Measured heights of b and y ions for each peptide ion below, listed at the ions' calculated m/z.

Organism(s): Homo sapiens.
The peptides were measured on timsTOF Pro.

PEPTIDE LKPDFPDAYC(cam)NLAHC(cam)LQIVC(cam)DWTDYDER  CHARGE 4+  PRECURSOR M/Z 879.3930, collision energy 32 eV
242.186; 78 <b2>
304.162; 85 <y2>
419.188; 71 <y3>
454.266; 16 <b4>
492.707; 68 <y7++>
582.252; 63 <y4>
601.334; 31 <b5>
630.235; 49 <y9++>
679.770; 32 <y10++>
697.279; 18 <y5>
798.326; 90 <y6>
800.341; 56 <y12++>
821.888; 41 <b14++>
958.445; 69 <b16++>
984.406; 31 <y7>
1022.474; 100 <b17++>
1040.946; 41 <y16++>
1079.016; 72 <b18++>
1099.433; 37 <y8>
1128.551; 34 <b19++>
1259.463; 18 <y9>
1266.079; 34 <b21++>

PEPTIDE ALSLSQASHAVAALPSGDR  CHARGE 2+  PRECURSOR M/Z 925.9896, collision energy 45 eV
272.160; 42 <b3>
385.245; 64 <b4>
434.199; 16 <y4>
472.277; 28 <b5>
531.252; 100 <y5>
644.336; 26 <y6>
671.372; 73 <b7>
715.373; 56 <y7>
758.404; 30 <b8>
786.410; 11 <y8>
885.479; 42 <y9>
895.463; 43 <b9>
956.516; 78 <y10>
966.500; 44 <b10>
1065.569; 25 <b11>
1093.575; 51 <y11>
1136.606; 26 <b12>
1180.607; 38 <y12>
1207.643; 33 <b13>
1251.644; 65 <y13>
1320.727; 32 <b14>

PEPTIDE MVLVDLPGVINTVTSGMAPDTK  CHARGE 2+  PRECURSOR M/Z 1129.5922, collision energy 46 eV
231.116; 31 <b2>
248.160; 38 <y2>
344.200; 74 <b3>
363.187; 26 <y3>
443.269; 21 <b4>
460.240; 44 <y4>
531.277; 49 <y5>
558.296; 49 <b5>
662.318; 24 <y6>
671.380; 100 <b6>
719.339; 53 <y7>
768.432; 55 <b7>
806.371; 20 <y8>
825.454; 47 <b8>
907.419; 33 <y9>
924.522; 26 <b9>
1006.487; 21 <y10>
1037.606; 84 <b10>
1221.578; 11 <y12>
1252.697; 10 <b12>
1334.662; 42 <y13>
1351.765; 11 <b13>
1539.845; 11 <b15>
1587.805; 46 <y16>

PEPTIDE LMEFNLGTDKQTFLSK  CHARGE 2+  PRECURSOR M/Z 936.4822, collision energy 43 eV
347.229; 64 <y3>
374.174; 100 <b3>
494.297; 47 <y4>
595.345; 26 <y5>
635.286; 26 <b5>
723.404; 11 <y6>
748.370; 40 <b6>
851.499; 22 <y7>
906.439; 33 <b8>
966.525; 49 <y8>
1021.466; 11 <b9>
1124.595; 38 <y10>
1351.722; 12 <y12>
1378.667; 27 <b12>